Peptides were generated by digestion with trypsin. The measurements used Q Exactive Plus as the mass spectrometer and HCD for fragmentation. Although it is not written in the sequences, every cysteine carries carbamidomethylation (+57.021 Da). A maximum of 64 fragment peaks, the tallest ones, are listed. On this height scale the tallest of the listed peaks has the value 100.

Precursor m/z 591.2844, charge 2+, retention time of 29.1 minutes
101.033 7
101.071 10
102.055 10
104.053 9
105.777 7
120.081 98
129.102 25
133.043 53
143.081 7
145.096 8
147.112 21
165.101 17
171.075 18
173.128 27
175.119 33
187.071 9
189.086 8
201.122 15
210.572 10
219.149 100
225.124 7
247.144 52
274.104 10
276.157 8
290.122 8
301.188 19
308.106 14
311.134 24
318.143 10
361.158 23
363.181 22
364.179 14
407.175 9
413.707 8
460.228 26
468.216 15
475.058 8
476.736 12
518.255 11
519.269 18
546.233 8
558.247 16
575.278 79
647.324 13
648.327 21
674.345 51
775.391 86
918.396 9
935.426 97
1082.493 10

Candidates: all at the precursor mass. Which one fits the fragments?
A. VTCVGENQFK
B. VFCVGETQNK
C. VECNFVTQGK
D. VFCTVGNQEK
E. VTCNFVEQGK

D
b and y ion matches: 5 for A, 7 for B, 2 for C, 11 for D and 4 for E.

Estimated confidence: secure
Ion assignments: [(101.071, "Q immonium"), (102.055, "E immonium"), (120.081, "F immonium"), (129.102, "y1-H2O"), (133.043, "C(cam) immonium"), (147.112, "y1"), (173.128, "int. TV-CO"), (201.122, "int. TV"), (219.149, "a2"), (247.144, "b2"), (276.157, "y2"), (308.106, "int. FC"), (407.175, "b3"), (468.216, "y8++"), (518.255, "y4"), (558.247, "y5-NH3"), (575.278, "y5"), (674.345, "y6"), (775.391, "y7"), (918.396, "y8-NH3"), (935.426, "y8"), (1082.493, "y9")]